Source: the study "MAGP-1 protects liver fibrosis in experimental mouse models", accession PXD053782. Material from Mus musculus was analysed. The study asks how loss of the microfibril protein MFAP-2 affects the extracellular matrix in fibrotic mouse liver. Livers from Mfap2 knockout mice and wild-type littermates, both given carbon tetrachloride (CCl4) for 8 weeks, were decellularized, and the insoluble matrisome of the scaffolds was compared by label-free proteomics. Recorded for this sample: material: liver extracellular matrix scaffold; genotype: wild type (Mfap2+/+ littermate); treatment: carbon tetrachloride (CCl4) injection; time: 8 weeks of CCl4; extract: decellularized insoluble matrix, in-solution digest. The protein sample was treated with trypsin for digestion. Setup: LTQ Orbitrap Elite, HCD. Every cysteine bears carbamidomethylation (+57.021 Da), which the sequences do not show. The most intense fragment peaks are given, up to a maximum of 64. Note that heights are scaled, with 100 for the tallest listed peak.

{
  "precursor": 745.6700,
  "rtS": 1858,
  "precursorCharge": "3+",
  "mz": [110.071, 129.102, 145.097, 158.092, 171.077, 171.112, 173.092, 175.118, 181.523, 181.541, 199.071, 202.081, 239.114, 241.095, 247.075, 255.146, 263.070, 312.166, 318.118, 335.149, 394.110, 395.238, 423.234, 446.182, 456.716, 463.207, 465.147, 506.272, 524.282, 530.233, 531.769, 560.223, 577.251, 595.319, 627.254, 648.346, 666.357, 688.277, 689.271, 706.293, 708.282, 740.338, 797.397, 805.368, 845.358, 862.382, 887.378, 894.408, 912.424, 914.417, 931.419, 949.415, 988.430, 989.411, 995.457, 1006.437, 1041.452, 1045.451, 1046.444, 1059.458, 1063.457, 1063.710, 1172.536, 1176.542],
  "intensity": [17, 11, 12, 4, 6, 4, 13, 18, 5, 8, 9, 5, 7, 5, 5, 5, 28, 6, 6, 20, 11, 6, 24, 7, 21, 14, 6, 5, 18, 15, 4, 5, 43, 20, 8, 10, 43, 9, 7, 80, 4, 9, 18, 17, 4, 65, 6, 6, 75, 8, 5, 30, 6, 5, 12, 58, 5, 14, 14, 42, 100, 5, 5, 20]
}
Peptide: TAIHTAAMDM[Oxidation]LGGSGVENQCR
Estimated confidence: almost certain
Chemical formula: C88H147N29O33S3 | Theoretical neutral mass: 2233.9878 Da | Intensity explained: 88% | Bonds covered: 18 of 20 | Stretches of unproven order: T1-A2, I3-H4
Interpreted peaks:
- 110.07: immonium H
- 145.10: a2
- 158.09: y1-NH3
- 171.11: internal LG
- 173.09: b2
- 175.12: y1
- 202.08: internal GGS
- 239.11: internal HT
- 247.08: internal MD
- 263.07: internal DM[Oxidation]
- 335.15: y2
- 394.11: internal MDM[Oxidation]
- 395.24: a4
- 423.23: b4
- 446.18: y3-NH3
- 456.72: b9²⁺
- 463.21: y3
- 465.15: internal AMDM[Oxidation]
- 506.27: b5-H2O
- 524.28: b5
- 530.23: b10²⁺
- 560.22: y4-NH3
- 577.25: y4
- 595.32: b6
- 648.35: b7-H2O
- 666.36: b7
- 688.28: y5-H2O
- 689.27: y5-NH3
- 706.29: y5
- 797.40: b8
- 805.37: y6
- 845.36: y7-NH3
- 862.38: y7
- 894.41: b9-H2O
- 912.42: b9
- 949.42: y8
- 988.43: y9-H2O
- 989.41: y9-NH3
- 995.46: b10-CH4SO
- 1006.44: y9
- 1041.45: b10-H2O
- 1045.45: y10-H2O
- 1059.46: b10
- 1063.46: y10
- 1172.54: b11
- 1176.54: y11